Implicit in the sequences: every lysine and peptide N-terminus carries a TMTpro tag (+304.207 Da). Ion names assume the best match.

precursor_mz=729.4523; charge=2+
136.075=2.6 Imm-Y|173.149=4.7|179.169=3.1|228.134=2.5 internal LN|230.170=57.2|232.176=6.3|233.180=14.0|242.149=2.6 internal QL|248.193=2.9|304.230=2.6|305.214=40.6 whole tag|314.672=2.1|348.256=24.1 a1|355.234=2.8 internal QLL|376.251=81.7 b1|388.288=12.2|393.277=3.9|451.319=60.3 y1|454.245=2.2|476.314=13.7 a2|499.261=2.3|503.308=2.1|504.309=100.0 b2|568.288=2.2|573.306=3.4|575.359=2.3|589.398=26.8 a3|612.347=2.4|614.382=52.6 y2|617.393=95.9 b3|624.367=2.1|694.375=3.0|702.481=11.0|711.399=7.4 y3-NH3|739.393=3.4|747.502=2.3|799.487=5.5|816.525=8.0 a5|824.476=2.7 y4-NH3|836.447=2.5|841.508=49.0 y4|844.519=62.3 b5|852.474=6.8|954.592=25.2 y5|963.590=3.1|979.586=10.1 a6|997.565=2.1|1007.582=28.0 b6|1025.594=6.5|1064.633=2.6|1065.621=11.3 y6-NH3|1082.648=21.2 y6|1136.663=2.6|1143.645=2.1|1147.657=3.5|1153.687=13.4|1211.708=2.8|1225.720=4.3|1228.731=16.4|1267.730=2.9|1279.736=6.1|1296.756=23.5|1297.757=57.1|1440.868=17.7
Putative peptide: AQLLNYK (secure, 98%)
Formula: C55[13C]14H114N12[15N]4O17
Calculated monoisotopic mass: 1456.8899 Da
Error: +0.1 ppm
Bond coverage: 5 of 6
Protein match: Glutamyl aminopeptidase (Enpep, P16406)
Residues: 659-665
Neutral mass: 1456.890 Da
Residues the ladder does not order: L4-N5

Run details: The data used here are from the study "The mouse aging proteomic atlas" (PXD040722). Sample source (organism): Mus musculus. Experimental condition: strain: C57BL/6J; genotype: wild type; mixed in run: ages 6, 15, 24 and 30 months. Digestion was done with trypsin. Instrument for these spectra: Orbitrap Fusion Lumos.